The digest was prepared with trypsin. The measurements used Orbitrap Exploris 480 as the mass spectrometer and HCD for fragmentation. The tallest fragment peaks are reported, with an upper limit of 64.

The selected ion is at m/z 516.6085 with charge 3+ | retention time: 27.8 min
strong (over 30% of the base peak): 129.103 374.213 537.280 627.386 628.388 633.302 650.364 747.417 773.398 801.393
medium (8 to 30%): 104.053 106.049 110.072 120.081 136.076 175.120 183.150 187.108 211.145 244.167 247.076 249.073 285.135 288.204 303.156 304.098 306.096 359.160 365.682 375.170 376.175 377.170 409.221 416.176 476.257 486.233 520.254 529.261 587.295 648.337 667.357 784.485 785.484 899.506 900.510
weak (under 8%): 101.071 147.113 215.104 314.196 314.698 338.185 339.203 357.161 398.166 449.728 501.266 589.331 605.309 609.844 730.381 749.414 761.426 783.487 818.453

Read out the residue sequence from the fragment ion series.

With a charge of 3+, the precursor at m/z 516.6085 amounts to 1546.804 Da as a neutral molecule.

From the C-terminus, the y series, with water plus one proton (19.018) as its origin:
y1 175.120: +156.102 = R
y2 338.185: +163.065 = Y
y3 409.221: +71.036 = A
y4 537.280: +128.059 = Q
y5 650.364: +113.084 = L/I
y6 747.417: +97.053 = P
y7 818.453: +71.036 = A
Intact peptide (MH+) less the final y ion: 729.36 = a stretch that the mass alone does not identify

b series from the N-terminal end, starting value H+ (1.007):
b2 215.104: +214.097 = a gap that may be D + V (this step gives no order)
b4 486.233: +271.129 = a gap that may be D + R (this step gives no order)
b5 633.302: +147.069 = F
b7 801.393: +168.091 = a gap that may be A + P (this step gives no order)

Across the two ladders, b 633.302 to the complement of y 818.453: 97.06 = P

Reading, N- to C-terminus: [214.097][271.129]FPAPLQAYR (unresolved stretches are given as masses). I and L are not distinguished.

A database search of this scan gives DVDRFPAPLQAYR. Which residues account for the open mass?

214.097 = DV (calculated 214.095)
271.129 = DR (calculated 271.128)
Its calculated mass is 1546.789 Da, and the precursor gives 1546.804.

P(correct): 99%
Marked peaks:
y_1: 175.12
y_2: 338.19
y_3: 409.22
y_4: 537.28
y_5: 650.36
y_6: 747.42
y_6++: 374.21
y_7: 818.45
y_10++: 609.84
y_11++: 667.36
b_2: 215.10
b_4: 486.23
b_5: 633.30
b_6++: 365.68
b_7: 801.39
b_8++: 449.73
y_4-NH3: 520.25
a_2: 187.11
a_5: 605.31
a_7: 773.40
internal PL-CO: 183.15
internal PL: 211.15
internal PLQ: 339.20
immonium Q: 101.07
immonium F: 120.08
immonium Y: 136.08